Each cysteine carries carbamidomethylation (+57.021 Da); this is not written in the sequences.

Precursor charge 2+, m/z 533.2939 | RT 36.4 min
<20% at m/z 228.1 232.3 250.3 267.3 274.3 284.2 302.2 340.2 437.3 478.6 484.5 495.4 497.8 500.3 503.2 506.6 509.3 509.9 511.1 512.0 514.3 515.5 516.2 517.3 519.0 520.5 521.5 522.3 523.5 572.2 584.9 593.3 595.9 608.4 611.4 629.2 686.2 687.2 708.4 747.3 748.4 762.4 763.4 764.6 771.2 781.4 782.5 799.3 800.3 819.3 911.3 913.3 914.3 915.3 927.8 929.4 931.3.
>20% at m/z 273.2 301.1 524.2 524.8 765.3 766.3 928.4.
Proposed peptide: HYGGLTGLNK[Label:13C(6)] (very high, 99%)
Elemental formula: C41[13C]6H74N14O14
Precursor mass error: +2.1 ppm
Backbone bonds with an ion: 7 of 9
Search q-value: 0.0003
Precursor neutral mass: 1064.573 Da
Order not fixed by the main ion series: G4-T6
Fragment matches: y4+ = 437.3 | y7+ +GLT = 708.4 | y8+ +G = 765.3 | y9+ +Y = 928.4 | b2+ +HY = 301.1 | b6+ = 629.2 | b7+ +G = 686.2 | b8+ +L = 799.3 | b9+ +N = 913.3 | y8-H2O+ = 747.3 | b3-H2O+ = 340.2 | b6-H2O+ = 611.4 | b8-H2O+ = 781.4 | a2+ = 273.2 | prec-H2O++ = 524.2 | b7+ isotope = 687.2 | y8+ isotope = 766.3 | b8-H2O+ isotope = 782.5 | b8+ isotope = 800.3 | y9+ isotope = 929.4

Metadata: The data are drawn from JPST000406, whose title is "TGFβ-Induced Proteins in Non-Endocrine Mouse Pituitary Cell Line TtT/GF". Organism: Mus musculus. Sample conditions: strain: TtT/GF; material: cultured cells; silac mix: vehicle (light) and TGFβ (heavy); fraction: fraction 19. Digestion enzyme: trypsin. The peptides were measured on LTQ Orbitrap. Fragment m/z values are accurate only to about 0.5.